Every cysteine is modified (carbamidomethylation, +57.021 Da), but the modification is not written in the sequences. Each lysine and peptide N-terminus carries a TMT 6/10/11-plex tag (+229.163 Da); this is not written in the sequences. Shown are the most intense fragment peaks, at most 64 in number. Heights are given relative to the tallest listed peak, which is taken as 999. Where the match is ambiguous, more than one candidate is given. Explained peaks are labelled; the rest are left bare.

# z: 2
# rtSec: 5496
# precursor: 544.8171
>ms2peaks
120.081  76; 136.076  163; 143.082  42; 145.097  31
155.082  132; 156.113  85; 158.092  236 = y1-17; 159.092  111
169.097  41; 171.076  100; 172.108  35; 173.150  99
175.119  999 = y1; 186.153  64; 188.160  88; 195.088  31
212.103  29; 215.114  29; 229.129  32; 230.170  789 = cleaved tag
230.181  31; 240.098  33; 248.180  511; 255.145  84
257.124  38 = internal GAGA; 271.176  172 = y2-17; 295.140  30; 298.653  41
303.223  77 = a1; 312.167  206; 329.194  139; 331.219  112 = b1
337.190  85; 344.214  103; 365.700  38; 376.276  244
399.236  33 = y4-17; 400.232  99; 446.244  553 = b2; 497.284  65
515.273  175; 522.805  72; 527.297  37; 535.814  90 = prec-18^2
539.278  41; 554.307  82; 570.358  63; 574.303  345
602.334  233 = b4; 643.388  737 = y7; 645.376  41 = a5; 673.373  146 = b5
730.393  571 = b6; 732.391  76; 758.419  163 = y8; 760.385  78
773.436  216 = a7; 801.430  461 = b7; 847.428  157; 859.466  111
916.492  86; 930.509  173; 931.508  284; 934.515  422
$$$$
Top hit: TDVGAGALR
Match confidence: 0.99
PTMs: only the fixed ones | Chemical formula: C43[13C]4H82N13[15N]O15 | Calculated mass: 1087.6189 Da | Precursor error: +0.7 ppm | From protein: TP53-binding protein 1 (TP53BP1, Q12888) | Position in protein: 1450-1458 | Taxon: Homo sapiens | Precursor neutral mass: 1087.620 Da | Order not shown by the fragments: V3-G4

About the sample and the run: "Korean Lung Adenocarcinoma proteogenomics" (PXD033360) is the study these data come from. Biological source: Homo sapiens. Experimental condition: material: lung tissue; clinical group: never-smoker lung adenocarcinoma without EGFR or ALK alteration; extract: tryptic peptides, high-pH reversed-phase fraction, global proteome; fraction: 6. Proteins were subjected to digestion with trypsin. Fragmentation: HCD; instrument: Q Exactive.